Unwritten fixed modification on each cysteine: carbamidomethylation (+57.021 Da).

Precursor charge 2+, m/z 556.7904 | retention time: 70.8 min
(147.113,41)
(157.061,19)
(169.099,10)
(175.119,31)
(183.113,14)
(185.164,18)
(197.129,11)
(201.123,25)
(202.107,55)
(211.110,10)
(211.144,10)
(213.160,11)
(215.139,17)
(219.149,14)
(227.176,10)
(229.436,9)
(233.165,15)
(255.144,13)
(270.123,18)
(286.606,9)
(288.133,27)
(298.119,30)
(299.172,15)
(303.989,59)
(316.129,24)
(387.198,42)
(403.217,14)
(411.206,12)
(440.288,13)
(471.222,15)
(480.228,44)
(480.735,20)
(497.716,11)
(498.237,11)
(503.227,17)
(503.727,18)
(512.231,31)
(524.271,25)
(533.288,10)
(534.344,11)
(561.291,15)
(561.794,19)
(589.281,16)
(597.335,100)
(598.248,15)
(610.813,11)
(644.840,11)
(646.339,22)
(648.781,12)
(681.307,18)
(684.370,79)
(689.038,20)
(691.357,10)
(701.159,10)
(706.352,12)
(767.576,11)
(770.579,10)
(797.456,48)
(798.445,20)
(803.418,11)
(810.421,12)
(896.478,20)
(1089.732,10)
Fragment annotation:
y1: 175.119
y3: 387.198
y5: 597.335
y5²⁺: 299.172
y6: 684.370
y7: 797.456
b2: 316.129
b2-H2O: 298.119
b3-H2O: 411.206
b4-H2O: 498.237
a2: 288.133
Proposed sequence: EWLSPLPDR
Confidence: almost certain, 99%
Calculated monoisotopic mass: 1111.5662 Da
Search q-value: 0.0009
Source protein: Interacts with SUPT6H, CTD assembly factor 1 (IWS1, A0ABI0NVB2)
Order not shown by the fragments: E1-W2, P5-L6, P7-D8

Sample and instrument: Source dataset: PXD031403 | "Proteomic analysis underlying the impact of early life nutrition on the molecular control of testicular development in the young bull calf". Taxon: Bos taurus. Sample details: material: testes parenchyma. Protease for the digest: trypsin. The instrument was Q Exactive, and the fragmentation method was HCD.